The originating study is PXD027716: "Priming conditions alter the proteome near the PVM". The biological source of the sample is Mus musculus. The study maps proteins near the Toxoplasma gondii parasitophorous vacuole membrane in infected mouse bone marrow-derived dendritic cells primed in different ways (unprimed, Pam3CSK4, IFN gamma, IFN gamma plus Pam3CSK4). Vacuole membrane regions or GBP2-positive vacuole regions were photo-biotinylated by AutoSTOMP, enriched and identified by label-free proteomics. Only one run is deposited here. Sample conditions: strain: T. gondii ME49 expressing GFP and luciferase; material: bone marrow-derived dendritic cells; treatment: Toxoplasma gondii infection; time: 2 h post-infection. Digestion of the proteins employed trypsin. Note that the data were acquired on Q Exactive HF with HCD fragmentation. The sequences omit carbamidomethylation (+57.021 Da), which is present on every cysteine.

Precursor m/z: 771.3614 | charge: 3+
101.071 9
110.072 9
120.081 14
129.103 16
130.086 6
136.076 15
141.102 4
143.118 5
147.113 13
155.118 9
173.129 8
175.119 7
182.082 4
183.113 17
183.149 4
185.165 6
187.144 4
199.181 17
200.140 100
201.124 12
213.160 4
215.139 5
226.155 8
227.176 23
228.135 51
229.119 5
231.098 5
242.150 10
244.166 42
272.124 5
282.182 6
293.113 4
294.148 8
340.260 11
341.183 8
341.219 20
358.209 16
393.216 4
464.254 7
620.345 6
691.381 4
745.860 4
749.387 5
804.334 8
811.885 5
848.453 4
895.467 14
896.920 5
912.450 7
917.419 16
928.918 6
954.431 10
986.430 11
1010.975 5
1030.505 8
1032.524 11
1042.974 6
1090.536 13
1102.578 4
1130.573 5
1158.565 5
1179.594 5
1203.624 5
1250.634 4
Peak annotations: 147.113 y1 +K; 244.166 y2 +P; 358.209 y3 +N; 691.381 y6 +SFV; 895.467 y8 +GF; 1032.524 y9 +H; 1179.594 y10 +F; 1250.634 y11 +A; 811.885 y14(2+) +DQE; 928.918 y16(2+) +SM[Oxidation]; 986.430 y17(2+) +D; 1042.974 y18(2+) +I; 228.135 b2 +NL; 341.219 b3 +I; 129.103 y1-H2O; 130.086 y1-NH3; 226.155 y2-H2O; 341.183 y3-NH3; 745.860 y13-NH3(2+); 896.920 y16-CH4SO(2+); 954.431 y17-CH4SO(2+); 1010.975 y18-CH4SO(2+); 200.140 a2; 199.181 int(LI-CO); 201.124 int(ID-CO); 227.176 int(LI); 229.119 int(ID); 101.071 immonium Q; 110.072 immonium H; 120.081 immonium F
Candidates:
1. NLIDSM[Oxidation]DQEAFHGFSFVNPK (very strong, 99%)
Molecular formula: C103H150N26O33S
Theoretical neutral mass: 2311.0579 Da
Error: +1.9 ppm
Intensity explained: 66%
Bonds covered: 12 of 19
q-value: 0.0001
From protein: Protein kinase C delta type (Prkcd, P28867)
Residues: 648-667
Species: Mus musculus
Neutral mass: 2311.062 Da
Residues the ladder does not order: N1-L2, S5-M6, D7-E9, G13-F14, S15-V17